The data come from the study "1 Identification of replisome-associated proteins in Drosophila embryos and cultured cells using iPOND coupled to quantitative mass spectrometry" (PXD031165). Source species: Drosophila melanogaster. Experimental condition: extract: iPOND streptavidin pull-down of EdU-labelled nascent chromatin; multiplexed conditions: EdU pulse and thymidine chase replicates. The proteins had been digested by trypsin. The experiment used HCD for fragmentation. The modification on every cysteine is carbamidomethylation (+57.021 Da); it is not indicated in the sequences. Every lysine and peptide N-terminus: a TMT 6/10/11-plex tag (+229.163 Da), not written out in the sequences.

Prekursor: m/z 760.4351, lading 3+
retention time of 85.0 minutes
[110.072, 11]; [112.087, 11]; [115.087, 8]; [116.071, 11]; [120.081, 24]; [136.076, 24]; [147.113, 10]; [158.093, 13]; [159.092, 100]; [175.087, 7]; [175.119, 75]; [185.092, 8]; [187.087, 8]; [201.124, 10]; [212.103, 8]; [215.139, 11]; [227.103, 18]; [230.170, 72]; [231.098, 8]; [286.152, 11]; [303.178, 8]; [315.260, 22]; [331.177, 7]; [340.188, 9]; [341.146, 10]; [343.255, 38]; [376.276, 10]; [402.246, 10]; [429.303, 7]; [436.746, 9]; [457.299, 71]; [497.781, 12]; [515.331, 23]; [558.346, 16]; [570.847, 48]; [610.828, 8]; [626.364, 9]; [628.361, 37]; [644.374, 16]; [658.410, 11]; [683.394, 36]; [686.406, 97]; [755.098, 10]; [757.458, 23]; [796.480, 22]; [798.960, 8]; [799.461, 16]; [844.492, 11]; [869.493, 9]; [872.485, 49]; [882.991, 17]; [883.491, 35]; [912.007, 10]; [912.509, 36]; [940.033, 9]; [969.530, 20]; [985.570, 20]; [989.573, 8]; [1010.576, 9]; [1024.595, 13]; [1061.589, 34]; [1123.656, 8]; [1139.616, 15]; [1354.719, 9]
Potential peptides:
#1 LNPELLDDLNRLEIVQR [very strong]
Elemental formula: C97[13C]4H172N27[15N]O31
Calculated monoisotopic mass: 2278.2848 Da
Observed mass: 2278.283 Da
Ion assignments: 175.12 = y1; 303.18 = y2; 402.25 = y3; 515.33 = y4; 644.37 = y5; 757.46 = y6; 570.85 = y9^2; 628.36 = y10^2; 798.96 = y13^2; 912.01 = y15^2; 343.26 = b1; 457.30 = b2; 683.39 = b4; 796.48 = b5; 1024.60 = b7; 1139.62 = b8; 882.99 = b13^2; 158.09 = y1-17; 286.15 = y2-17; 626.36 = y5-18; 1010.58 = y8-17; 1123.66 = y9-17; 315.26 = a1; 429.30 = a2; 212.10 = int NP; 227.10 = int PE; 340.19 = int PEL; 341.15 = int NPE; 112.09 = imm R-17; 230.17 = cleaved tag; 883.49 = b13^2+i